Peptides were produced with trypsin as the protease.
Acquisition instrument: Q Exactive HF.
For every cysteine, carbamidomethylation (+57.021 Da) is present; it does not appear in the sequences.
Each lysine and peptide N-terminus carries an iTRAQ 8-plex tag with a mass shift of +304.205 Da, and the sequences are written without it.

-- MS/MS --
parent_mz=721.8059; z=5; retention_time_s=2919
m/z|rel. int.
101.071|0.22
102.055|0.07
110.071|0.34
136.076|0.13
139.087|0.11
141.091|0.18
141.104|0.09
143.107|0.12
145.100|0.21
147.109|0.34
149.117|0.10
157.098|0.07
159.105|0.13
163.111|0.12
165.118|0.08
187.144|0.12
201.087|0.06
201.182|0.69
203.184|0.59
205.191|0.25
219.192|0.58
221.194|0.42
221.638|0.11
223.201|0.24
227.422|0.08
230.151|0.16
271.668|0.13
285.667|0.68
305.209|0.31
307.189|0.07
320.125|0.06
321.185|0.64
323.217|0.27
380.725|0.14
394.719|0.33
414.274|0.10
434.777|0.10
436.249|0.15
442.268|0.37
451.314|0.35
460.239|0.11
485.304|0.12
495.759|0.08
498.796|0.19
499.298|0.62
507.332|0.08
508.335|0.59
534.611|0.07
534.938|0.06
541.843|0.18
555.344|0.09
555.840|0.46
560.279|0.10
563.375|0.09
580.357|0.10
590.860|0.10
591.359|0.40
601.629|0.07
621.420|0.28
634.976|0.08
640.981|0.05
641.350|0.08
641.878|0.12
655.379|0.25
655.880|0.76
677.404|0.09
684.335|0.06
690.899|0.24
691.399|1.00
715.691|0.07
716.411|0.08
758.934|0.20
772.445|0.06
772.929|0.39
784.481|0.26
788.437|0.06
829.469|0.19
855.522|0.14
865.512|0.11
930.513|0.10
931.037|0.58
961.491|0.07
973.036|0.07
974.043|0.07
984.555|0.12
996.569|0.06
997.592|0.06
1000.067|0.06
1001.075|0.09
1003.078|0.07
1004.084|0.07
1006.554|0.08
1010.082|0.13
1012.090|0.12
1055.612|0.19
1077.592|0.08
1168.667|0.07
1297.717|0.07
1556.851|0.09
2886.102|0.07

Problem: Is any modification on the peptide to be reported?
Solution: None.

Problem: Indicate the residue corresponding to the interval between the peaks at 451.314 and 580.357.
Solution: The peaks are 129.043 apart, matching glutamate (E) with residue mass 129.043.

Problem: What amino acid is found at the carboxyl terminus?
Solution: That is lysine (K).

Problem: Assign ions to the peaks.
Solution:
  101.071 imm. Q
  102.055 imm. E
  110.071 imm. H
  221.638 b1++
  285.667 b2++
  305.209 intact tag
  321.185 b3++
  394.719 b4++
  414.274 a1
  442.268 b1
  451.314 y1
  460.239 b5++
  495.759 b6++
  560.279 b7++
  563.375 y4++
  580.357 y2
  788.437 b4

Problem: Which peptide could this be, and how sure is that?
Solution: HQAFMAELASNKEWLDKIEK (confidence 99%)
Likely also present: MKEIAEAYLGK (3+), giving y2 508.335, y3 621.420, y4 784.481, y5 855.522, y6 984.555, b3 997.592, y9 1297.717